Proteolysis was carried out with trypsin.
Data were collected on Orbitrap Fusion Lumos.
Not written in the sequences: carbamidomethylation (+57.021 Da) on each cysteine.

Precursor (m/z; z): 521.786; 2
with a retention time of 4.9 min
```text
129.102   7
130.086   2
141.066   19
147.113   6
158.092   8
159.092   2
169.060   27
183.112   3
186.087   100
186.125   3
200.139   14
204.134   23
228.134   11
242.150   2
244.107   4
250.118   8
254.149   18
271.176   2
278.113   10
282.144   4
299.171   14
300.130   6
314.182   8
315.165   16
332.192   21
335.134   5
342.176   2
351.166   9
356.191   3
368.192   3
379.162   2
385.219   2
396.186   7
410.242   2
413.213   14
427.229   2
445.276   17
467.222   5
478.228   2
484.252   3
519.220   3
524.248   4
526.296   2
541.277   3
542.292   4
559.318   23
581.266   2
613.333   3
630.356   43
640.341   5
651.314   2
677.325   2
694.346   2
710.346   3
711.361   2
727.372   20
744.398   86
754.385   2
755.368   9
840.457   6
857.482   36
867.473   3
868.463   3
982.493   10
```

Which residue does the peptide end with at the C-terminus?
Lysine [K].

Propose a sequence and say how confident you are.
ANINANLQGK [99%]

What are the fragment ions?
129.102 = y1-H2O, 130.086 = y1-NH3, 147.113 = y1, 158.092 = a2, 169.060 = b2-NH3, 186.087 = b2, 186.125 = y2-H2O, 200.139 = int NI-CO, 204.134 = y2, 228.134 = int NI, 242.150 = int LQ, 271.176 = a3, 282.144 = b3-NH3, 299.171 = b3, 300.130 = int NAN, 314.182 = y3-H2O, 315.165 = y3-NH3, 332.192 = y3, 342.176 = int NIN, 356.191 = int NLQ, 385.219 = a4, 396.186 = b4-NH3, 413.213 = b4, 427.229 = int ANLQ, 445.276 = y4, 467.222 = b5-NH3, 484.252 = b5, 542.292 = y5-NH3, 559.318 = y5, 581.266 = b6-NH3, 613.333 = y6-NH3, 630.356 = y6, 694.346 = b7-NH3, 727.372 = y7-NH3, 744.398 = y7, 840.457 = y8-NH3, 857.482 = y8

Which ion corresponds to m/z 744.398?
m/z 744.398 corresponds to y7, i.e. the last 7 residues (NANLQGK), charge 1+.

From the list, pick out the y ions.
y1, y2, y3, y4, y5, y6, y7 and y8.

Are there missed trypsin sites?
Missed sites: 0.